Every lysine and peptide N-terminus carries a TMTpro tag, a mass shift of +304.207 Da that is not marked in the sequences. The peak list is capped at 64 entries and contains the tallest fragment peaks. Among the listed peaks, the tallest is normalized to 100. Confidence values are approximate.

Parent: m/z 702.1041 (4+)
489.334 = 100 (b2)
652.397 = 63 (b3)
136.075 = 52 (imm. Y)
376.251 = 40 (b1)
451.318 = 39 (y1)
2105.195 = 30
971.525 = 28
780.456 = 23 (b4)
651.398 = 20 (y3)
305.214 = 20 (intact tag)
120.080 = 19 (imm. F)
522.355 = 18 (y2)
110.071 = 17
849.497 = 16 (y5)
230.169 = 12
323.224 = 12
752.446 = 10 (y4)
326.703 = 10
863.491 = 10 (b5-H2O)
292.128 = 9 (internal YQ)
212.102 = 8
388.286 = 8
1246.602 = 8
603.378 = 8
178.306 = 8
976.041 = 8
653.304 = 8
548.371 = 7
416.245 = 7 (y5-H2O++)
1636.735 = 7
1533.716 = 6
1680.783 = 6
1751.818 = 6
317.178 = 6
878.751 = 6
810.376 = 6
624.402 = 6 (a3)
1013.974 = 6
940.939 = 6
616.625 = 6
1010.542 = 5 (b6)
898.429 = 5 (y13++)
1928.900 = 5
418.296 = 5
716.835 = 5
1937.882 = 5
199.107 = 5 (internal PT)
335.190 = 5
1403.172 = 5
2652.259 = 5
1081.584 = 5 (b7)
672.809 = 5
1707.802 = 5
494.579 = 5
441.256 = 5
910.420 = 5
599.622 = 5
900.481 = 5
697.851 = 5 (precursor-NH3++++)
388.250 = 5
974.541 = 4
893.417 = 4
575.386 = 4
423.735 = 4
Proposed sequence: ALYQTEAFTADFQQPTEAK plus a calcium ion in place of two protons (+37.947 Da), site not determined - 0.90
Protein: Serine protease inhibitor A3K (Serpina3k, P07759); Protein positions: 158-176; Protein's organism: Mus musculus

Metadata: Sample origin: Mus musculus. enzyme=trypsin. Source instrument: Orbitrap Fusion Lumos.